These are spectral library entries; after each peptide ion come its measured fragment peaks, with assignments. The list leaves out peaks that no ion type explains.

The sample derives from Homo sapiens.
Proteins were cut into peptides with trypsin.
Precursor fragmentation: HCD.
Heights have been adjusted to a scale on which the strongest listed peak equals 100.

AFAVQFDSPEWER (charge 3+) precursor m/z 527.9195
120.082 100 F immonium
143.118 10 internal-AV-CO
159.093 6 W immonium
171.113 11 internal-AV
175.120 33 y1
191.119 68 a2
219.114 46 b2
227.104 9 internal-PE
228.137 9 internal-VQ
235.109 13 internal-FD-CO
263.102 10 internal-FD
290.152 13 b3
299.172 11 internal-AVQ
304.163 9 y2
490.243 53 y3
619.288 18 y4
716.338 46 y5
Conf.: confident, 99%

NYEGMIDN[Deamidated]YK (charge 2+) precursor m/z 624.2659
102.055 9 E immonium
104.053 6 M immonium
129.102 31 y1-H2O
130.086 14 y1-NH3
136.076 69 Y immonium
147.113 26 y1
187.071 5 internal-EG
201.123 18 internal-ID-CO
217.138 3 internal-MI-CO
229.117 8 internal-ID
245.130 2 internal-MI
250.118 100 a2
261.087 18 b2-NH3
265.118 9 internal-YE-CO
278.113 24 b2
292.164 5 y2-H2O
293.113 5 internal-YE
300.101 2 internal-EGM-H2O
310.176 95 y2
318.112 8 internal-EGM
344.144 3 internal-IDN[Deamidated]
350.134 2 internal-YEG
390.129 3 b3-NH3
407.153 13 b3
407.190 2 y3-H2O
417.179 2 internal-GMID
425.203 28 y3
464.176 2 b4
522.220 4 y4-H2O
523.205 2 y4-NH3
540.231 12 y4
653.315 10 y5
784.349 6 y6
841.377 24 y7
952.414 6 y8-H2O
970.416 18 y8
Conf.: confident, 99%

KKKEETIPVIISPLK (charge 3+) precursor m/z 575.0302
129.103 22 b2++
130.087 6 y1-NH3
147.113 12 y1
157.097 2 internal-SP-CO
169.134 50 internal-PV-CO
173.129 1 internal-IS-CO
183.150 4 internal-IP-CO
185.093 3 internal-SP
187.145 9 internal-TI-CO
197.129 41 internal-PV
201.124 1 internal-IS
211.145 6 internal-IP
215.140 2 internal-TI
240.172 2 b2-NH3
257.198 7 b2
260.197 5 y2
298.177 4 internal-ISP
310.213 18 internal-IPV
314.209 1 internal-IIS
339.241 2 y3-H2O
357.251 47 y3
360.140 2 internal-EET
363.711 2 b6-H2O++
364.205 6 b6-NH3++
372.717 7 b6++
385.294 3 b3
420.253 12 b7-H2O++
420.748 12 b7-NH3++
423.297 4 internal-IPVI
426.272 2 y4-H2O
429.259 33 b7++
433.790 66 y8++
444.282 33 y4
468.778 1 b8-H2O++
469.277 2 b8-NH3++
477.785 11 b8++
496.327 2 b4-H2O
510.332 8 internal-PVIIS
518.319 2 b9-H2O++
527.320 10 b9++
557.368 33 y5
583.866 5 b10++
643.382 8 b5
670.452 76 y6
726.419 8 b6-H2O
744.426 15 b6
769.518 29 y7
839.500 14 b7-H2O
840.492 7 b7-NH3
848.557 1 y8-H2O
857.512 55 b7
866.573 100 y8
1053.636 4 b9
Conf.: confident, 99%

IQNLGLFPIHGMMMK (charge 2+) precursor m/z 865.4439
101.071 8 Q immonium
110.071 11 H immonium
120.080 19 F immonium
129.102 10 y1-H2O
130.086 9 y1-NH3
147.112 16 y1
183.149 5 internal-PI-CO
200.139 20 internal-NL-CO
211.143 6 internal-PI
214.154 7 a2
225.122 23 b2-NH3
228.133 22 internal-NL
242.149 89 b2
243.108 21 internal-QN
278.152 12 y2
284.196 7 internal-LGL
285.155 20 internal-NLG
320.109 5 internal-GMM
326.127 5 internal-HGM
339.165 16 b3-NH3
348.201 5 internal-PIH
356.191 80 b3
398.237 11 internal-NLGL
409.191 7 y3
413.209 8 internal-QNLG
457.168 7 internal-HGMM
469.276 9 b4
498.302 5 a5
509.270 19 b5-NH3
526.295 13 b5
536.260 7 internal-PIHGM
597.251 31 y5
622.350 8 b6-NH3
639.377 5 b6
667.300 12 internal-PIHGMM
734.310 42 y6
744.873 4 y13++
769.419 6 b7-NH3
800.390 6 y14-NH3++
944.447 100 y8
1091.513 56 y9
1204.593 14 y10
1261.619 71 y11
1374.705 15 y12
1488.741 31 y13
Conf.: probable, 90%